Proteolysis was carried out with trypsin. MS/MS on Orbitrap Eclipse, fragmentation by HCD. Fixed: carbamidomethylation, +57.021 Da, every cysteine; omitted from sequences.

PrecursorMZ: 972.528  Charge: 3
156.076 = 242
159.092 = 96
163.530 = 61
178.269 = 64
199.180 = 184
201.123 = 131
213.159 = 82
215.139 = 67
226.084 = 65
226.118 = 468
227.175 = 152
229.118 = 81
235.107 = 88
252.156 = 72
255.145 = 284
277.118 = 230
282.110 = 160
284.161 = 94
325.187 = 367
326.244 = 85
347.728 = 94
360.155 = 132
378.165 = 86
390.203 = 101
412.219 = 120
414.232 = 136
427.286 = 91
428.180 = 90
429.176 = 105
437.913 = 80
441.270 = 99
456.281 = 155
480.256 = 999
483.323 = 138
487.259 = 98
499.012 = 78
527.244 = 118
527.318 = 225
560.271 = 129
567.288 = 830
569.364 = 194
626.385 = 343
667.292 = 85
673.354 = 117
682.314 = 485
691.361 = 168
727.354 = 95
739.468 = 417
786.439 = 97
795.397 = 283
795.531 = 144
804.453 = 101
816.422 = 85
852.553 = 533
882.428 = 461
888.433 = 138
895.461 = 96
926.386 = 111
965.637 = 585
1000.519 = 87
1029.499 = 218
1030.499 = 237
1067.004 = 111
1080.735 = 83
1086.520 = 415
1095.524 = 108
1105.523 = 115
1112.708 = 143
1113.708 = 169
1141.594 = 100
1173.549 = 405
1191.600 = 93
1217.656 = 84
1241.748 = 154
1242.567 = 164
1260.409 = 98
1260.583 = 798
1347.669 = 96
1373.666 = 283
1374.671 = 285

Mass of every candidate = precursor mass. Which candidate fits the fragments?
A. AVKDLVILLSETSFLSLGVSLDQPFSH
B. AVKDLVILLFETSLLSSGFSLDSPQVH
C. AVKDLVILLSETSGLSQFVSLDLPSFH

B = AVKDLVILLFETSLLSSGFSLDSPQVH. Matched b and y ion counts: 10 for A, 21 for B and 8 for C.

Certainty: very strong, 99%
Peak labels:
* 156.08 = y(1)
* 199.18 = int(IL-CO)
* 201.12 = int(SL)
* 213.16 = int(LV)
* 226.12 = int(PQ)
* 227.18 = int(IL)
* 229.12 = int(DL)
* 235.11 = int(FS)
* 255.15 = y(2)
* 277.12 = int(FE)
* 325.19 = int(PQV)
* 326.24 = int(LVI)
* 360.16 = int(FET-H2O)
* 378.17 = int(FET)
* 390.20 = int(LFE)
* 412.22 = int(SPQV)
* 414.23 = b(4)
* 428.18 = int(DSPQ)
* 441.27 = int(DLVI)
* 456.28 = int(VKDL)
* 480.26 = y(4)
* 483.32 = b(9)^2
* 527.32 = b(5)
* 567.29 = y(5)
* 626.39 = b(6)
* 682.31 = y(6)
* 739.47 = b(7)
* 795.40 = y(7)
* 852.55 = b(8)
* 882.43 = y(8)
* 965.64 = b(9)
* 1029.50 = y(9)
* 1030.50 = y(9) iso1
* 1086.52 = y(10)
* 1112.71 = b(10)
* 1113.71 = b(10) iso1
* 1173.55 = y(11)
* 1241.75 = b(11)
* 1242.57 = y(12)-H2O
* 1260.58 = y(12)
* 1373.67 = y(13)
* 1374.67 = y(13) iso1